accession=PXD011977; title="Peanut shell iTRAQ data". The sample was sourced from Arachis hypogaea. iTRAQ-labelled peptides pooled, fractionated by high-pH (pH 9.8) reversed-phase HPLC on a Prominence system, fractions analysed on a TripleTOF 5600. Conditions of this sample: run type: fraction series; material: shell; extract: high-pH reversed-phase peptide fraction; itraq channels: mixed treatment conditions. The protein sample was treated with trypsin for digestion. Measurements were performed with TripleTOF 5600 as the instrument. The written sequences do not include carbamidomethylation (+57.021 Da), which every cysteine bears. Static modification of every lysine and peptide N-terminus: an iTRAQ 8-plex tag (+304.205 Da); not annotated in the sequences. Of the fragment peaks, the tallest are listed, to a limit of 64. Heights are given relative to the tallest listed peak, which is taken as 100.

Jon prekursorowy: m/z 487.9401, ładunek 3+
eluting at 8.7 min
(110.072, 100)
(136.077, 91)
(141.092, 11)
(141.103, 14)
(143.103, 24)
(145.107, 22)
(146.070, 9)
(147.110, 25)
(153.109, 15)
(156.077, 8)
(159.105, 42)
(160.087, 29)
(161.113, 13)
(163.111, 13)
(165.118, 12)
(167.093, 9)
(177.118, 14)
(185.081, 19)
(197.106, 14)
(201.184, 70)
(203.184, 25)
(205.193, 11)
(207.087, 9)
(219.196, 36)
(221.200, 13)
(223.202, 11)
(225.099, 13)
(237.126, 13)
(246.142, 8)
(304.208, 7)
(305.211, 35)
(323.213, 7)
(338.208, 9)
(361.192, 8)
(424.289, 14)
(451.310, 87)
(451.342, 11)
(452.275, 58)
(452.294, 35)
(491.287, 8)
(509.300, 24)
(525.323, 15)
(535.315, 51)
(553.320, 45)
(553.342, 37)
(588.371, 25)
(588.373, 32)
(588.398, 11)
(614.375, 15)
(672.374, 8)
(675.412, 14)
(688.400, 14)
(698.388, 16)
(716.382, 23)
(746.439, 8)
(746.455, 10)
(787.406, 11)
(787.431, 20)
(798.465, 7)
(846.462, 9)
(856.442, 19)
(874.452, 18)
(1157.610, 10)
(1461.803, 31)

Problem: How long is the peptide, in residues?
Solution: Its length is 7 residues.

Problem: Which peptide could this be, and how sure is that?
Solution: FTYASHK 99%

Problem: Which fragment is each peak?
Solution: y1 +K at 451.310 | y2 +H at 588.373 | y3 +S at 675.412 | y3++ at 338.208 | y4 +A at 746.439 | b1 +F at 452.275 | b2 +T at 553.320 | b3 +Y at 716.382 | b4 +A at 787.431 | b5 +S at 874.452 | b2-H2O at 535.315 | b3-H2O at 698.388 | b5-H2O at 856.442 | a1 at 424.289 | a2 at 525.323 | a3 at 688.400 | a5 at 846.462 | imm. H at 110.072 | imm. Y at 136.077 | cleaved tag at 305.211

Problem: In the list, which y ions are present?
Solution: y1, y2, y3 and y4.